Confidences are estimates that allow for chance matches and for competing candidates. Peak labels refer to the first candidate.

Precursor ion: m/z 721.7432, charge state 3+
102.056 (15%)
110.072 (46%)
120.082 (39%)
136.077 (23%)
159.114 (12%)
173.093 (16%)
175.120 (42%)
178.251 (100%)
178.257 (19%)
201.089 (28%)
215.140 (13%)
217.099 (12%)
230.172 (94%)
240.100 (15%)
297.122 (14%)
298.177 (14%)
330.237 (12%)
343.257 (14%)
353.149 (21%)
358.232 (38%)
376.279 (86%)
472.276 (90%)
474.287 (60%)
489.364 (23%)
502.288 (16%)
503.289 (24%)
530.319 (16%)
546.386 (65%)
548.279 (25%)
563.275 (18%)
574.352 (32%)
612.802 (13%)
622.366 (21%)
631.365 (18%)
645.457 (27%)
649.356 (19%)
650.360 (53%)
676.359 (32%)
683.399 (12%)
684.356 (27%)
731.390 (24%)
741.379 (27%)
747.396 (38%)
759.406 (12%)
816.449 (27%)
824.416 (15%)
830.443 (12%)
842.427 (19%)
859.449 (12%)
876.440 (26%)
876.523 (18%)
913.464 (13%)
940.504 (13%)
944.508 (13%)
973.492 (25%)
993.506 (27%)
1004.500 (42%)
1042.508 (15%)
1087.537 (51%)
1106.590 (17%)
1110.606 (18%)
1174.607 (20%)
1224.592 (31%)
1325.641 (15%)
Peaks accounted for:
376.28: y1 +K[+229.1629]
489.36: y2 +I
546.39: y3 +G
645.46: y4 +V
876.52: y6 +C[+57.0215]A
563.28: b3 +[+229.1629]-GM[+15.9949]E
676.36: b4 +L
747.40: b5 +A
876.44: b6 +E
1004.50: b7 +Q
1174.61: b9 +LG
683.40: b5-CH4SO
940.50: b7-CH4SO
1110.61: b9-CH4SO
102.06: imm. E
230.17: cleaved tag
Interpretation: [+229.1629]-GM[+15.9949]ELAEQLGIC[+57.0215]AVGIK[+229.1629] (confident, 99%)
Elemental formula: C88[13C]8H165N21[15N]2O28S2 | Theoretical neutral mass: 2162.1845 Da | Explained intensity: 30% | Protein's organism: Desulfitobacterium hafniense

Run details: The analysed material came from Desulfitobacterium hafniense DCB-2. Proteolytic enzyme: trypsin. Fragment spectra were generated by HCD and measured on Orbitrap Fusion Lumos.